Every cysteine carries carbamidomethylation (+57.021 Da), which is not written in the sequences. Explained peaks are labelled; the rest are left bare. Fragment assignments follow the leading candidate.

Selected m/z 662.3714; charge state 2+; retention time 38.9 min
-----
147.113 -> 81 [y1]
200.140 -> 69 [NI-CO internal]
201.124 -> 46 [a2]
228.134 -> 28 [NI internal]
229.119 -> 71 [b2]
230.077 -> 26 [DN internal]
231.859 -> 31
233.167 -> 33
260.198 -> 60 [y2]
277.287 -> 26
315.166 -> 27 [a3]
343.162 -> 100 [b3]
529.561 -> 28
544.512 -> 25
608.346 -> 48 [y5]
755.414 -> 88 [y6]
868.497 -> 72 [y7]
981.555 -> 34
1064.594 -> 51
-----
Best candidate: IDNIIFFSNLK - 99%
PTMs: none
Molecular formula: C63H98N14O17
Calculated monoisotopic mass: 1322.7234 Da
Precursor error: +3.6 ppm
Bonds covered: 7 of 10
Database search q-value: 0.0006
Order taken from the database: I1-D2, F7-N9

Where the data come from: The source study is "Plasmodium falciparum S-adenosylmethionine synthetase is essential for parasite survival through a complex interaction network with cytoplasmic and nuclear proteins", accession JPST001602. Conditions of this sample: organism: Plasmodium falciparum; strain: NF54; extract: streptavidin pull-down of biotinylated proteins; method: nanoLC-MS/MS Orbitrap Exploris 480 DDA positive mode. The digesting enzyme was trypsin. Acquired with HCD fragmentation.